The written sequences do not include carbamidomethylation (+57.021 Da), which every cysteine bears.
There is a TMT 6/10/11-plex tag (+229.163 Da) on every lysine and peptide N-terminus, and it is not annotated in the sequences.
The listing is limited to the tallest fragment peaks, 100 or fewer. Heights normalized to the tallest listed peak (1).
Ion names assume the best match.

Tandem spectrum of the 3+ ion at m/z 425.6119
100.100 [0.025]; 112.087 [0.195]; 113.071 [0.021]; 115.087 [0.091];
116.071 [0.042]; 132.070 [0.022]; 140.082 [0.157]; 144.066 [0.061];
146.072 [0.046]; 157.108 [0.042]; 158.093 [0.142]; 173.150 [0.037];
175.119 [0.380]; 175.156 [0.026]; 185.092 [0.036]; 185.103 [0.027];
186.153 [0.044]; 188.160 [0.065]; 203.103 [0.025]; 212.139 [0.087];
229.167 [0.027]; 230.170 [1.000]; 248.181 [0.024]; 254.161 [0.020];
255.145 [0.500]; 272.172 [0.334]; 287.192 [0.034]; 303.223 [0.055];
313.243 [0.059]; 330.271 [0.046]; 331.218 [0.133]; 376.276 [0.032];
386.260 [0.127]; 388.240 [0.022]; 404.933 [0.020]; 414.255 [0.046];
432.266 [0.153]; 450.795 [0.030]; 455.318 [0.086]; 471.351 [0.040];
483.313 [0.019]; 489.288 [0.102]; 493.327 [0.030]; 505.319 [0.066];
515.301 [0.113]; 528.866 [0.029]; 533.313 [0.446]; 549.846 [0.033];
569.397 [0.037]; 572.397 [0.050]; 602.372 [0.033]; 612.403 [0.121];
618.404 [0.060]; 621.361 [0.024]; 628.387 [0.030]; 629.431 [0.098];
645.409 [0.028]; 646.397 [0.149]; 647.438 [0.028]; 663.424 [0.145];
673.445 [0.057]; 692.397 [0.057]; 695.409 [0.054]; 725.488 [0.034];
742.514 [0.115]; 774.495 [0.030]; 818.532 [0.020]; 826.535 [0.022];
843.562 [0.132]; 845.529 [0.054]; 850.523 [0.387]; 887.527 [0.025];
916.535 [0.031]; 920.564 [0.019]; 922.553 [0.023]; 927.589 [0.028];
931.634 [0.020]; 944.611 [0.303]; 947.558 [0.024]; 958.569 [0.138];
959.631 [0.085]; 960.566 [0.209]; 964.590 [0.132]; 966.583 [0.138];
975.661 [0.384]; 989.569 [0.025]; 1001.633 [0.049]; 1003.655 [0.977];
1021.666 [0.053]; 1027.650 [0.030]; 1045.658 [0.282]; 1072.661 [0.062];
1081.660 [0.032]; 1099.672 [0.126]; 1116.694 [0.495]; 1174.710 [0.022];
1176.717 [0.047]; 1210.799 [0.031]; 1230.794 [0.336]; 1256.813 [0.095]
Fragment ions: y1 +R = 175.119, y2 +P = 272.172, y3 +K = 629.431, y4 +I = 742.514, y5 +T = 843.562, y6 +T = 944.611, b1 +T = 331.218, b2 +T = 432.266, b3 +T = 533.313, b4 +I = 646.397, b5 +K = 1003.655, y1-H2O = 157.108, y1-NH3 = 158.093, y2-H2O = 254.161, y2-NH3 = 255.145, y3-NH3 = 612.403, y4-NH3 = 725.488, y5-NH3 = 826.535, y6-NH3 = 927.589, b2-H2O = 414.255, b3-H2O = 515.301, b4-H2O = 628.387, b5-H2O²⁺ = 493.327, a1 = 303.223, a3 = 505.319, a4 = 618.404, a5 = 975.661, int. TIK = 572.397, int. TTIK = 673.445, imm. R-NH3 = 112.087, cleaved tag = 230.170
Potential peptides:
* TTTIKPR	0.99
PTMs: only the fixed ones
Formula: C51[13C]8H105N13[15N]2O15
Monoisotopic mass: 1273.8124 Da
Precursor mass error: +1.2 ppm
Backbone bonds with an ion: 6 of 6
Neutral mass: 1273.814 Da

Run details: The sample derives from Staphylococcus aureus. Conditions of this sample: tmt mix: ticagrelor doses and temperatures (2D thermal proteome profiling). Proteolysis was carried out with trypsin. Recorded on Q Exactive.